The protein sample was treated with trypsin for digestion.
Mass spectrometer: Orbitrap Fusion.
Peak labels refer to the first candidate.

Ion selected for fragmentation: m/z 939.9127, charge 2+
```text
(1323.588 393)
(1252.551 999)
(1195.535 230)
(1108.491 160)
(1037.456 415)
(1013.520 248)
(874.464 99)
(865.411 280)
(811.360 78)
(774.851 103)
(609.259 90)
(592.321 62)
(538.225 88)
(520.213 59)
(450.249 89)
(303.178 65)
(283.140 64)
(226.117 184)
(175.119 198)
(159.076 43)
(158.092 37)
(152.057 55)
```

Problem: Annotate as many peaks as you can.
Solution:
- y1 +R, 175.119
- y2 +Q, 303.178
- y3 +F, 450.249
- y5 +AA, 592.321
- y8 +GSE, 865.411
- y10 +GD, 1037.456
- y11 +A, 1108.491
- y12 +S, 1195.535
- y13 +G, 1252.551
- y14 +A, 1323.588
- y16 2+ +PQ, 774.851
- b2 +SA, 159.076
- y1-NH3, 158.092
- b6-H2O, 538.225
- b7-H2O, 609.259
- int PQ, 226.117
- int GPQ, 283.140

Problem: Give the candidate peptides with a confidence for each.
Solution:
#1 SADGPQAGSAGDGSEAAFQR (99%)

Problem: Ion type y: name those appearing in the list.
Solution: y1, y2, y3, y5, y8, y10, y11, y12, y13, y14 and y16.